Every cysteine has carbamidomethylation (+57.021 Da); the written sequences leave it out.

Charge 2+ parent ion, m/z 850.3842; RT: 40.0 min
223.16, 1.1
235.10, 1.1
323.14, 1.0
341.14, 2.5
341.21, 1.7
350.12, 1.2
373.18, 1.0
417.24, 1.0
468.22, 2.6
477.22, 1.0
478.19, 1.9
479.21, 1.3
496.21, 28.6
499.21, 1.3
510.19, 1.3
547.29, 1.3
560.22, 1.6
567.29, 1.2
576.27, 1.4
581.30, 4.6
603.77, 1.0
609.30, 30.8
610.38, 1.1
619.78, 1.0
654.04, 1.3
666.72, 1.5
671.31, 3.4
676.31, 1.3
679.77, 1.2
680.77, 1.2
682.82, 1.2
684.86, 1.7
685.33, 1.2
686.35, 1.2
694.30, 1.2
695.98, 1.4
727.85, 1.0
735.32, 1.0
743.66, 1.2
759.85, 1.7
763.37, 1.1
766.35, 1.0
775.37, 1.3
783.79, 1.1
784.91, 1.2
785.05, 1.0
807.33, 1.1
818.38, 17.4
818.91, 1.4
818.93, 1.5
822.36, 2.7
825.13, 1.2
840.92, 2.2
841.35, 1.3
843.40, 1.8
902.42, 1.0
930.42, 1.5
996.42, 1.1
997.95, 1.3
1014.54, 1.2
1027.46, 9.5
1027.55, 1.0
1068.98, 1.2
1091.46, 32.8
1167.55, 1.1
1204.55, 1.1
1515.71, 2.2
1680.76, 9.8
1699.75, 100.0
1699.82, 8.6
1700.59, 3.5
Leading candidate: [Acetyl]-AGTSHIPGDEM[Oxidation]EELR (0.90)
PTMs: acetylation on the N-terminus and oxidation on M11 | Formula: C69H110N20O28S | Calculated mass: 1698.7519 Da | Precursor mass error: +1.1 ppm | Observed mass: 1698.754 Da | Order taken from the database: A1-S4, P7-G8, E10-E12, E13-R15
Assignments:
- 341.14: b4-H2O
- 373.18: b8-H2O^2
- 417.24: y3
- 468.22: a5
- 496.21: b5
- 581.30: a6
- 609.30: b6
- 671.31: y11^2
- 763.37: b8
- 818.38: parent-CH4SO^2
- 822.36: y6
- 930.42: y8-CH4SO
- 1027.46: y9-CH4SO
- 1091.46: y9
- 1204.55: y10
- 1699.75: parent

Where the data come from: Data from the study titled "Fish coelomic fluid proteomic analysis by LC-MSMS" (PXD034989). Digestion of the proteins employed trypsin. MS/MS acquired on timsTOF Pro.